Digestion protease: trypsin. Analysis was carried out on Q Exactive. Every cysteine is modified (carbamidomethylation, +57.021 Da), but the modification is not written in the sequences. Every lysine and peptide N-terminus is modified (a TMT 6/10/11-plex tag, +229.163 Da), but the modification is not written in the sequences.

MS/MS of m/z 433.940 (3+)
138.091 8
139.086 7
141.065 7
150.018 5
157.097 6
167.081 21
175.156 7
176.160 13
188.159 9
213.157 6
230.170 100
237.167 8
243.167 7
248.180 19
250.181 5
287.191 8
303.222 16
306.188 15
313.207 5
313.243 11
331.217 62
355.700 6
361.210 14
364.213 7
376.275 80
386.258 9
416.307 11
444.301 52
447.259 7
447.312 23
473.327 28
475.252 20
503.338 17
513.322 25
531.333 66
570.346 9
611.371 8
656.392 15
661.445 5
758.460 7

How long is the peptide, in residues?
It has 9 residues.

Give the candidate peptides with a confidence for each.
GLAALDGPK
Reliability: 95%

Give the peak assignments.
- 376.275: y1+ +K
- 473.327: y2+ +P
- 237.167: y2++
- 758.460: y5+ +LDG
- 287.191: b1+ +G
- 513.322: y3-NH3+
- 230.170: cleaved tag

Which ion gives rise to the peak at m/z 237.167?
Peak at m/z 237.167, assigned y2++: the last 2 residues (PK), charge 2+.

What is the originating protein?
Cytochrome P450 4X1 (CYP4X1, Q8N118), residues 124 to 132.

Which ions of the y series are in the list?
y1, y2 and y5.

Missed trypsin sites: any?
Count: 0.